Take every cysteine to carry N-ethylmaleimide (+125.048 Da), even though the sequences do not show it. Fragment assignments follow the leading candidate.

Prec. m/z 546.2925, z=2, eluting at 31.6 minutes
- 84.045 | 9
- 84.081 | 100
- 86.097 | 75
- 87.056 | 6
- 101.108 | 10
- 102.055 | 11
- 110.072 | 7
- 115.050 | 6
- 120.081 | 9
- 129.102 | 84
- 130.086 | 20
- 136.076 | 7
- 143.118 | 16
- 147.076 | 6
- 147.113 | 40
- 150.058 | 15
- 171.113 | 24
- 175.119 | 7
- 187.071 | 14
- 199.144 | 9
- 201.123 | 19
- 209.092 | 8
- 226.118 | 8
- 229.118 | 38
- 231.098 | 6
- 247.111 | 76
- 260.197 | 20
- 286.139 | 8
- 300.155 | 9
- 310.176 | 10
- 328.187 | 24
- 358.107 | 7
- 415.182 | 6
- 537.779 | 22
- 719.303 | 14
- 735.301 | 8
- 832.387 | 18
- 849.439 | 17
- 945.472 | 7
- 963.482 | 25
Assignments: y1 = 147.113 | y2 = 260.197 | y7 = 849.439 | y8 = 963.482 | b6 = 719.303 | b7 = 832.387 | b8 = 945.472 | y1-H2O = 129.102 | y1-NH3 = 130.086 | b2-NH3 = 226.118 | a1 = 101.108 | precursor-NH3^2+ = 537.779 | E-H2O immonium = 84.045 | K-NH3 immonium = 84.081 | L/I immonium = 86.097 | N immonium = 87.056 | E immonium = 102.055
Interpretation: KNSEEMIIK [0.99]
Calculated mass: 1090.5692 Da
Error: +1.1 ppm
Backbone bonds with an ion: 5 of 8
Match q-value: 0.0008
Measured neutral mass: 1090.570 Da
Residues whose order the peaks leave open: S3-M6

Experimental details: Organism of origin: Caenorhabditis elegans. Sample conditions: material: whole worms; genotype: wild type; time: day 5 of adulthood; extract: diGly (K-ε-GG) peptide enrichment; treatment: vector RNAi (control). Peptides were produced with trypsin as the protease. Run on Q Exactive HF, fragmented with HCD.